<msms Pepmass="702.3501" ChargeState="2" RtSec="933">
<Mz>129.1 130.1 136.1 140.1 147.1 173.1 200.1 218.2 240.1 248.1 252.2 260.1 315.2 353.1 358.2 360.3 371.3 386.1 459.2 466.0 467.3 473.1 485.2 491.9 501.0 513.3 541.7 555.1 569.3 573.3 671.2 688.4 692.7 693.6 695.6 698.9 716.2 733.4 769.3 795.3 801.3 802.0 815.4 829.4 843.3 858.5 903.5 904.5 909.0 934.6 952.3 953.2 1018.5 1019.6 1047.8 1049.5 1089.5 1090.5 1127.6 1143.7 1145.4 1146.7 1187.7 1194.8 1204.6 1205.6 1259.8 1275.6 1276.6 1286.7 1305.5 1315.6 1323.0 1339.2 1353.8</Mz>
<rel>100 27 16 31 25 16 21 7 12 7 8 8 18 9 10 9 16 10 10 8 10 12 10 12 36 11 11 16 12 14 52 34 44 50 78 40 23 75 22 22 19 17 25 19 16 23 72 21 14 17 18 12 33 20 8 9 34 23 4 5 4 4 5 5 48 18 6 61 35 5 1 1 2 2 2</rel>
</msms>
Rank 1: KADADGIPRGFQE, 0.98
Modifications: none
Elemental formula: C60H94N18O21
Matched intensity: 40%
Cleavages seen: 6 of 12
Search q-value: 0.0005
Source protein: Mitochondrial translation release factor in rescue (Mtrfr, Q80VP5)
Taxon: Mus musculus
Observed mass: 1402.686 Da
Residues the ladder does not order: G6-I7, P8-E13
Fragment assignments:
mz,ion
200.1,b2
315.2,b3
358.2,a4
386.1,b4
671.2,b7
693.6,p-H2O++
733.4,y6
829.4,y7-NH3
903.5,y8
904.5,y8 iso1
1018.5,y9
1019.6,y9 iso1
1089.5,y10
1090.5,y10 iso1
1204.6,y11
1205.6,y11 iso1
1275.6,y12
1276.6,y12 iso1

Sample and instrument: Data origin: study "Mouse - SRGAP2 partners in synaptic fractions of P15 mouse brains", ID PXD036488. The sample originates from Mus musculus. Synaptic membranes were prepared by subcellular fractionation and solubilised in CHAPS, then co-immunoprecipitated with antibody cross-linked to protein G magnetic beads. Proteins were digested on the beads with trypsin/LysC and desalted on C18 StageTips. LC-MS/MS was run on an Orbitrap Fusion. Sample conditions: strain: Swiss; material: brain synaptic membrane fraction; time: postnatal day 15; extract: co-immunoprecipitation, on-bead tryptic digest. Digestion was done with trypsin. Measured on Orbitrap Fusion (HCD). Fragment tolerance: 0.5 m/z.